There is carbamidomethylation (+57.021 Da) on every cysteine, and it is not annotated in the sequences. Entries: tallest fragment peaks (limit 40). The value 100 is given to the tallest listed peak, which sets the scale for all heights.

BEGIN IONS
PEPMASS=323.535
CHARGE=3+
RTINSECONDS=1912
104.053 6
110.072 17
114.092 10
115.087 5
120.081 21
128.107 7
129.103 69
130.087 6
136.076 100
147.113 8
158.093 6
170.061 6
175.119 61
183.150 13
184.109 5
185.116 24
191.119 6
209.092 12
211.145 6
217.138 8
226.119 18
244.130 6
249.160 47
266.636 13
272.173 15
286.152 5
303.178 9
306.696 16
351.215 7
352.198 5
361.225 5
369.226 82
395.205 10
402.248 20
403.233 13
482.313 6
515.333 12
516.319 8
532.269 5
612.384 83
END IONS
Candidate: IDKPIVQR
Certainty: 99%
Modified residues: none
From protein: Ataxin-2 C-terminal domain-containing protein (A0A8R2AFE3)
Marked peaks:
158.09  y1-NH3
175.12  y1
286.15  y2-NH3
303.18  y2
306.70  y5++
402.25  y3
515.33  y4
612.38  y5

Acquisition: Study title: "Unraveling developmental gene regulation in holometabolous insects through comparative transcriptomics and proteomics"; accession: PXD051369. The sample material stems from Bombyx mori. Sample conditions: material: whole animal; time: pupa, day 3 post-pupation; stage: pupa. Digested with trypsin. Instrument: Orbitrap Exploris 480 (fragmentation by HCD).